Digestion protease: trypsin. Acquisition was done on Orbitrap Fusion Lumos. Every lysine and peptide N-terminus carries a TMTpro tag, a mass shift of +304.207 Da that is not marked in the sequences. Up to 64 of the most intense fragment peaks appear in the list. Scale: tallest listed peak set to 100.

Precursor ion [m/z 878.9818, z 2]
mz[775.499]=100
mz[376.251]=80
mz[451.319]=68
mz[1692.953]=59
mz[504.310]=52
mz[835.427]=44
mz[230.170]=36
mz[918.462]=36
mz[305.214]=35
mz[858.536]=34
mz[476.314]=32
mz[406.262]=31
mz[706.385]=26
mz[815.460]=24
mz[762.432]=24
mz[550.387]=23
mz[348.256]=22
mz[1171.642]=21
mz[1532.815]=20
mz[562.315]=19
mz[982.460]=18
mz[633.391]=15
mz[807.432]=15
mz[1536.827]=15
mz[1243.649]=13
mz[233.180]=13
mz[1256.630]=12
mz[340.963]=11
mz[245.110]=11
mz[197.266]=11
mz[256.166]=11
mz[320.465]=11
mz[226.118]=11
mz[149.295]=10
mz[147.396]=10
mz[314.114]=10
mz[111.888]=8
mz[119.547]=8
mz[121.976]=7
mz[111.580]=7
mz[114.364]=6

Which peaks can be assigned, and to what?
775.50: y4
376.25: b1
451.32: y1
504.31: b2
835.43: b4
918.46: b5-CH4SO
305.21: intact tag
858.54: y5-CH4SO
476.31: a2
706.39: b3
550.39: y2
348.26: a1
982.46: b5
807.43: a4
226.12: PQ internal

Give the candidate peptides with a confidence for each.
AQW[+15.9949]EM[+15.9949]PQVK (confidence 0.90)

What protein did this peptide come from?
Ryanodine receptor 1 (Ryr1, E9PZQ0), residues 4206 to 4214.